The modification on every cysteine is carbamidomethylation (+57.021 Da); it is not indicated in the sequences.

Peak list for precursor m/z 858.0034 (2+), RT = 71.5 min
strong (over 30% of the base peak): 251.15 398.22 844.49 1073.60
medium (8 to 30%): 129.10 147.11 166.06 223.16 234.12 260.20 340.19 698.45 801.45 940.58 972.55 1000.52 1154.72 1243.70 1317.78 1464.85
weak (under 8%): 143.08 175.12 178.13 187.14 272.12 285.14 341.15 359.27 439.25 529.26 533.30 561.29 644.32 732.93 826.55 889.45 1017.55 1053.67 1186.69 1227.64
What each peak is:
m/z 147.11: y_1 +K
m/z 260.20: y_2 +L
m/z 359.27: y_3 +V
m/z 698.45: y_6 +PEL
m/z 826.55: y_7 +K
m/z 940.58: y_8 +N
m/z 1053.67: y_9 +L
m/z 1154.72: y_10 +T
m/z 1317.78: y_11 +Y
m/z 1464.85: y_12 +F
m/z 732.93: y_12 2+
m/z 801.45: y_13 2+ +H
m/z 251.15: b_2 +LH
m/z 398.22: b_3 +F
m/z 561.29: b_4 +Y
m/z 889.45: b_7 +TLN
m/z 1017.55: b_8 +K
m/z 129.10: y_1-H2O
m/z 644.32: b_5-H2O
m/z 1000.52: b_8-NH3
m/z 223.16: a_2
m/z 285.14: internal-HF
m/z 340.19: internal-PEL
m/z 439.25: internal-PELV
Best candidate: LHFYTLNKPELVLK (strong, 90%)
Mods: none | Chemical formula: C83H131N19O20 | Bonds covered: 11 of 13 | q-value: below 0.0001 | Organism: Paracoccus denitrificans | Observed mass: 1713.992 Da | Order not fixed by the main ion series: P9-L11

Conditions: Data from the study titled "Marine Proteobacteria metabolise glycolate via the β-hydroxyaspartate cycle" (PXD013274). Organism of origin: Paracoccus denitrificans PD1222. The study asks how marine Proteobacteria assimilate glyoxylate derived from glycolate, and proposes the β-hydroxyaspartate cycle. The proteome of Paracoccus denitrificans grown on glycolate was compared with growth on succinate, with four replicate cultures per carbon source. Sample conditions: strain: PD1222; material: cells; time: mid-exponential phase; extract: SDS lysate, tryptic peptides (SP3). The digest was prepared with trypsin. Instrument of acquisition: Q Exactive.